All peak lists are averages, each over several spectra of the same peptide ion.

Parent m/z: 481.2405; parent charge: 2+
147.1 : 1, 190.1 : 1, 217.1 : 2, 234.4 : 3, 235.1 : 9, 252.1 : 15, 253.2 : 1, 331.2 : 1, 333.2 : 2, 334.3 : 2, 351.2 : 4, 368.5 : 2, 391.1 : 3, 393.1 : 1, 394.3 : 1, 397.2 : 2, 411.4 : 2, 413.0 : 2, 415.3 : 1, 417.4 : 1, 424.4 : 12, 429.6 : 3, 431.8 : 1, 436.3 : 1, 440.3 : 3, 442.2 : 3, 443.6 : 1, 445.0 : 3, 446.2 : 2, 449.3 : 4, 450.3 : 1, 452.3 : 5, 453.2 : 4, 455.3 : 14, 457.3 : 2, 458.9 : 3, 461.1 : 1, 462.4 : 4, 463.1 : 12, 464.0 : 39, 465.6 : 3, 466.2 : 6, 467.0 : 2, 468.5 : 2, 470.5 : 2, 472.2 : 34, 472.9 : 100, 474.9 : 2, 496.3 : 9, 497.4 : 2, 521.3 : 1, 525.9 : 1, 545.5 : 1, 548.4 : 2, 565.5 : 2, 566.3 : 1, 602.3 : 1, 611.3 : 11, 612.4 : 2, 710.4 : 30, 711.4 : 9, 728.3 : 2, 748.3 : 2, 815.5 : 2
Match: NHVDVYSK
Match confidence: 99%
Close rivals: n/a
PTMs: none; Elemental formula: C42H64N12O14; Theoretical neutral mass: 960.4665 Da; From protein: ATP-dependent RNA helicase has1 (has1, Q09916); Residues: 555-562; Organism: Schizosaccharomyces pombe
Fragment ions: 235.1 is b2-NH3; 252.1 is b2; 333.2 is b3-H2O; 351.2 is b3; 424.4 is y7++; 449.3 is b4-NH3; 450.3 is b4-NH3 13C; 466.2 is b4; 472.2 is precursor-H2O++; 496.3 is y4; 497.4 is y4 13C; 548.4 is b5-NH3; 611.3 is y5; 612.4 is y5 13C; 710.4 is y6; 711.4 is y6 13C; 728.3 is b6

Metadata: Taxonomy: Schizosaccharomyces pombe. Method used for fragmentation: CID. Fragment masses are of low resolution, good to about 0.5 m/z.